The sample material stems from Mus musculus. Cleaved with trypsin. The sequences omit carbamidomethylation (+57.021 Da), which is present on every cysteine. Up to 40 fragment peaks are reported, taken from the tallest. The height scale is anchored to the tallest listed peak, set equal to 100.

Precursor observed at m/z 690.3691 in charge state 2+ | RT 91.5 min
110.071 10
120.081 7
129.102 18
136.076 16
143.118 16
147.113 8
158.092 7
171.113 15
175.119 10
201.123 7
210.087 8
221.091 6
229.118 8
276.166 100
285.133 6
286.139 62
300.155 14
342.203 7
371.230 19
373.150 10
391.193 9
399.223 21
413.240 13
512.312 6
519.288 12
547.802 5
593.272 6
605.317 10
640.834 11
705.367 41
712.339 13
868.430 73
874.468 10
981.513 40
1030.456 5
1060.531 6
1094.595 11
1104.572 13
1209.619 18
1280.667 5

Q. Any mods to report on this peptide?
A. The answer is no.

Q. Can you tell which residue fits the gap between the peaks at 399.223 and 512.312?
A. The two peaks differ by 113.089; this matches leucine or isoleucine (L/I), residue mass 113.084.

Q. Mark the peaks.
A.
y1 +R	175.119
y2 +T	276.166
y3 +D	391.193
y4 +K	519.288
y5 +W	705.367
y6 +Y	868.430
y7 +L	981.513
y8 +L	1094.595
y8(2+)	547.802
y9 +D	1209.619
y9(2+)	605.317
y10 +A	1280.667
y10(2+)	640.834
b2 +VA	171.113
b3 +D	286.139
b4 +L	399.223
b5 +L	512.312
b9	1104.572
y1-17	158.092
a2	143.118
a4	371.230
int DL-28	201.123
int DL	229.118
int ADL	300.155
int DLL	342.203
int ADLL	413.240
int YWKD	593.272
immonium Y	136.076

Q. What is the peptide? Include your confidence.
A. VADLLYWKDTR [very strong]

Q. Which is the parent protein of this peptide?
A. Reticulon-2 (Rtn2, O70622), residues 272 to 282.

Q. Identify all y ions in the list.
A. y1, y2, y3, y4, y5, y6, y7, y8, y9 and y10.

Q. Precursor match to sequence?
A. Since the calculated m/z is 690.3695, the error works out to -0.6 ppm.